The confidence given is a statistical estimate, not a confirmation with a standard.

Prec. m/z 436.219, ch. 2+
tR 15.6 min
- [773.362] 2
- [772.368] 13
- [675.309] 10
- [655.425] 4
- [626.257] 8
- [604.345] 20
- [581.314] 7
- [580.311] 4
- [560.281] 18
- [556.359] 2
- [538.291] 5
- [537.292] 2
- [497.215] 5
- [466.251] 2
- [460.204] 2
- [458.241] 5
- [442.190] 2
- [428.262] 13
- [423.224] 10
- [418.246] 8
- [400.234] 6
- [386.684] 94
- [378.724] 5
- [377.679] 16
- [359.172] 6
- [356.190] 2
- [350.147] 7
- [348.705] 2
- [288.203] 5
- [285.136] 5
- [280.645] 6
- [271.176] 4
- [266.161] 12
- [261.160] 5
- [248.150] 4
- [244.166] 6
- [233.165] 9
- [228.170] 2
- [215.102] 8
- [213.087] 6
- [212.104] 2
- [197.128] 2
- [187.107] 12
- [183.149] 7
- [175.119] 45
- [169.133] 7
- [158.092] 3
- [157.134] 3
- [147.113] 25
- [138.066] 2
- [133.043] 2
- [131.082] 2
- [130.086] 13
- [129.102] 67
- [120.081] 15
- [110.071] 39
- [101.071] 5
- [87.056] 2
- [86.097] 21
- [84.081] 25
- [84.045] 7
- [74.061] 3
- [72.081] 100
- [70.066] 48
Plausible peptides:
- VPDHFEK (secure)
Modifications: none | Chemical formula: C40H58N10O12 | Calculated monoisotopic mass: 870.4236 Da | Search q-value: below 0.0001 | From protein: Apolipophorins (100120378, A0A7M7G5E8) | Organism: Nasonia vitripennis | Order not fixed by the main ion series: F5-E6
Assignments:
- [773.362] 2 [?]
- [772.368] 13 [y6+]
- [675.309] 10 [y5+]
- [655.425] 4 [?]
- [626.257] 8 [PDHFE internal]
- [604.345] 20 [?]
- [581.314] 7 [?]
- [580.311] 4 [?]
- [560.281] 18 [y4+]
- [556.359] 2 [?]
- [538.291] 5 [?]
- [537.292] 2 [?]
- [497.215] 5 [PDHF internal]
- [466.251] 2 [?]
- [460.204] 2 [?]
- [458.241] 5 [?]
- [442.190] 2 [?]
- [428.262] 13 [?]
- [423.224] 10 [y3+]
- [418.246] 8 [?]
- [400.234] 6 [?]
- [386.684] 94 [y6++]
- [378.724] 5 [?]
- [377.679] 16 [y6-H2O++]
- [359.172] 6 [?]
- [356.190] 2 [?]
- [350.147] 7 [PDH internal]
- [348.705] 2 [?]
- [288.203] 5 [?]
- [285.136] 5 [HF internal]
- [280.645] 6 [y4++]
- [271.176] 4 [?]
- [266.161] 12 [?]
- [261.160] 5 [?]
- [248.150] 4 [?]
- [244.166] 6 [?]
- [233.165] 9 [?]
- [228.170] 2 [?]
- [215.102] 8 [?]
- [213.087] 6 [PD internal]
- [212.104] 2 [?]
- [197.128] 2 [b2+]
- [187.107] 12 [?]
- [183.149] 7 [?]
- [175.119] 45 [?]
- [169.133] 7 [a2+]
- [158.092] 3 [?]
- [157.134] 3 [?]
- [147.113] 25 [y1+]
- [138.066] 2 [?]
- [133.043] 2 [?]
- [131.082] 2 [?]
- [130.086] 13 [y1-NH3+]
- [129.102] 67 [y1-H2O+]
- [120.081] 15 [imm. F]
- [110.071] 39 [imm. H]
- [101.071] 5 [?]
- [87.056] 2 [?]
- [86.097] 21 [?]
- [84.081] 25 [imm. K-NH3]
- [84.045] 7 [imm. E-H2O]
- [74.061] 3 [?]
- [72.081] 100 [imm. V]
- [70.066] 48 [imm. P]

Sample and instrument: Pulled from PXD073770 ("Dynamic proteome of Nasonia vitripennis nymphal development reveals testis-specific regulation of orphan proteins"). The sample was taken from Nasonia vitripennis. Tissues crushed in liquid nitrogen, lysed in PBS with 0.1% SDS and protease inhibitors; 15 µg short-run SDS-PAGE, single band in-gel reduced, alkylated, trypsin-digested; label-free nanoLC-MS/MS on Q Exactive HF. Cleaved with trypsin. Measurements were performed with Q Exactive HF as the instrument.